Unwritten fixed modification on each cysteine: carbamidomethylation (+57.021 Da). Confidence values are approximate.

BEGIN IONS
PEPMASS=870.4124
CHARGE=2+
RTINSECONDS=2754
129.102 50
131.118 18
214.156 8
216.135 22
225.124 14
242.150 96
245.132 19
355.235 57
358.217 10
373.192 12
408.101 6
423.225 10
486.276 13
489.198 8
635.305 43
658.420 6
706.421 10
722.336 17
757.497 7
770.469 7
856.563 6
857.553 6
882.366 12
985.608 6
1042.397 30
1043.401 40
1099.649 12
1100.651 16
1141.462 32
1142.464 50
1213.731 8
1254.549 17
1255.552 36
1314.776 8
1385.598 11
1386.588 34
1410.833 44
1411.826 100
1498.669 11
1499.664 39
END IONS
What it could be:
1. IQLMIVCCSPDFEK: 0.99
Elemental formula: C75H122N18O23S3
Precursor error: +0.6 ppm
Intensity explained: 48%
Backbone bonds with an ion: 9 of 13
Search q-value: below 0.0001
Protein match: Glutathione S-transferase Mu 3 (Gstm3, P19639)
Position in protein: 109-122
Species: Mus musculus
Observed mass: 1738.810 Da
What each peak is: 129.102 y1-H2O, 214.156 a2, 225.124 b2-NH3, 242.150 b2, 355.235 b3, 358.217 int(LMI), 373.192 int(QLM), 408.101 int(CCS), 423.225 y3, 486.276 b4, 489.198 int(PDFE), 635.305 y5, 722.336 y6, 882.366 y7, 1042.397 y8, 1141.462 y9, 1254.549 y10, 1385.598 y11, 1498.669 y12

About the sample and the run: Organism(s): Mus musculus. The study asks how amino acids regulate ammonia removal and shows that SIRT4 removes lysine carbamylation from ornithine transcarbamylase (OTC K307) to inactivate it. These two runs are carbamyl-lysine-enriched peptide analyses of mouse liver, used to screen for carbamylated proteins. Experimental condition: material: liver; extract: carbamyl-lysine peptide immunoenrichment. Proteins were proteolysed with trypsin. MS2 spectra: HCD, acquired on Orbitrap Fusion Lumos.